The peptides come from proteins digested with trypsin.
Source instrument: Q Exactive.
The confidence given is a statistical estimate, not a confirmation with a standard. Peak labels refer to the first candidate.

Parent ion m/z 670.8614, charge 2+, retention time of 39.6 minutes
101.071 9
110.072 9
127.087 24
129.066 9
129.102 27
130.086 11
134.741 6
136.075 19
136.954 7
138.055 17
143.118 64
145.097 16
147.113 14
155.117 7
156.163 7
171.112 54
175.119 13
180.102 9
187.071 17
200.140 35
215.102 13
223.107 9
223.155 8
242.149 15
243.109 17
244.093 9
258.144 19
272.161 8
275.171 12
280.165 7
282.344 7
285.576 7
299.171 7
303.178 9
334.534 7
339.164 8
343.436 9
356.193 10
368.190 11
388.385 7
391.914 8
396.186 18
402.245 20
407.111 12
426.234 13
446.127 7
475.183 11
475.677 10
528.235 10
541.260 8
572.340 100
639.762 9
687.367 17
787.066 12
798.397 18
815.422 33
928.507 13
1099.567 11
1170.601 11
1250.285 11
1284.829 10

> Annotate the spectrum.
y1 147.113, y2 275.171, y5 572.340, y6 687.367, y7 815.422, y8 928.507, y10 1099.567, y11 1170.601, b2 171.112, b3 242.149, b4 299.171, y1-H2O 129.102, y1-NH3 130.086, y2-NH3 258.144, y7-NH3 798.397, b5-NH3 396.186, a2 143.118, int. AG 129.066, int. AGN 243.109, int. QD 244.093, int. NIQ 356.193, int. PSLQ 426.234, immonium Q 101.071

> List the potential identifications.
AVAGNIQDPSLQK
Match probability: 0.99

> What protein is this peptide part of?
Vinculin (VCL, E6ZHG1), residues 815 to 827; it is shared, with other genes numbering 1.